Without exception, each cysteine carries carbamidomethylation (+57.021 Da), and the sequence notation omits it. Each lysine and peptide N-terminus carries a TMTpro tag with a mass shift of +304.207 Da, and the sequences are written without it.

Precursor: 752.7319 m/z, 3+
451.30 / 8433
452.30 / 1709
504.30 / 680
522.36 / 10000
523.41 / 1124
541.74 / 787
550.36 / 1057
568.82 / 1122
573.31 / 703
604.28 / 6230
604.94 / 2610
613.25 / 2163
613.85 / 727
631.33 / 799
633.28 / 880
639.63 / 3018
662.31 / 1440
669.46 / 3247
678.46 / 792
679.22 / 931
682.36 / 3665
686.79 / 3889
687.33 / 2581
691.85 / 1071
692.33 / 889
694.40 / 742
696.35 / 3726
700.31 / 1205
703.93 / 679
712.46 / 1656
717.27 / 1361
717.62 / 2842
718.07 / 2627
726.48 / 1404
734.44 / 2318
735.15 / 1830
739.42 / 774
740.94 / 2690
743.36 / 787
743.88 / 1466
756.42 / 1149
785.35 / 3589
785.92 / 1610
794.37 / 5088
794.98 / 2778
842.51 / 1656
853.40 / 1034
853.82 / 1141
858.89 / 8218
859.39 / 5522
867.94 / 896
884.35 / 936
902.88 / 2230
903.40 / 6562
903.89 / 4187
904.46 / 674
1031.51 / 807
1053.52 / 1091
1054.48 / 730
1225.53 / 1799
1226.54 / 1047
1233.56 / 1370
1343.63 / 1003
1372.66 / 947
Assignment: DQTAGFETAFQSFAK
Certainty: very strong, 99%
Elemental formula: C90[13C]14H156N20[15N]4O31; Precursor error: +0.9 ppm; Matched intensity: 52%; Cleavages seen: 7 of 14; Protein match: Putative exported protease (KY5_4369, A0A291QD07); Position in protein: 271-285; Neutral mass: 2255.174 Da
Identified fragments:
451.30 / 8433 [y1]
452.30 / 1709 [y1 isotope]
504.30 / 680 [y2-H2O]
522.36 / 10000 [y2]
523.41 / 1124 [y2 isotope]
541.74 / 787 [n/a]
550.36 / 1057 [n/a]
568.82 / 1122 [b8-H2O(2+)]
573.31 / 703 [n/a]
604.28 / 6230 [b9-H2O(2+)]
604.94 / 2610 [n/a]
613.25 / 2163 [b9(2+)]
613.85 / 727 [n/a]
631.33 / 799 [b3-H2O]
633.28 / 880 [n/a]
639.63 / 3018 [n/a]
662.31 / 1440 [n/a]
669.46 / 3247 [y3]
678.46 / 792 [n/a]
679.22 / 931 [n/a]
682.36 / 3665 [n/a]
686.79 / 3889 [b10(2+)]
687.33 / 2581 [n/a]
691.85 / 1071 [n/a]
692.33 / 889 [a4]
694.40 / 742 [n/a]
696.35 / 3726 [n/a]
700.31 / 1205 [n/a]
703.93 / 679 [n/a]
712.46 / 1656 [n/a]
717.27 / 1361 [n/a]
717.62 / 2842 [n/a]
718.07 / 2627 [n/a]
726.48 / 1404 [n/a]
734.44 / 2318 [n/a]
735.15 / 1830 [n/a]
739.42 / 774 [y4-NH3]
740.94 / 2690 [n/a]
743.36 / 787 [n/a]
743.88 / 1466 [n/a]
756.42 / 1149 [y4]
785.35 / 3589 [b12-H2O(2+)]
785.92 / 1610 [n/a]
794.37 / 5088 [b12(2+)]
794.98 / 2778 [n/a]
842.51 / 1656 [n/a]
853.40 / 1034 [n/a]
853.82 / 1141 [n/a]
858.89 / 8218 [b13-H2O(2+)]
859.39 / 5522 [n/a]
867.94 / 896 [b13(2+)]
884.35 / 936 [y5]
902.88 / 2230 [n/a]
903.40 / 6562 [b14(2+)]
903.89 / 4187 [n/a]
904.46 / 674 [n/a]
1031.51 / 807 [y6]
1053.52 / 1091 [b7]
1054.48 / 730 [b7 isotope]
1225.53 / 1799 [b9]
1226.54 / 1047 [b9 isotope]
1233.56 / 1370 [n/a]
1343.63 / 1003 [n/a]
1372.66 / 947 [b10]

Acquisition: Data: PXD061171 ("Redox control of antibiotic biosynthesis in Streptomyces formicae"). The sample derives from Streptomyces formicae. Experimental condition: material: whole-cell biomass; medium: SFM agar; time: 5 days growth. The proteins underwent trypsin digestion. The peptide ions were fragmented by CID; the mass spectrometer was Orbitrap Eclipse. Low-resolution MS/MS; allow 0.5 m/z on fragment masses.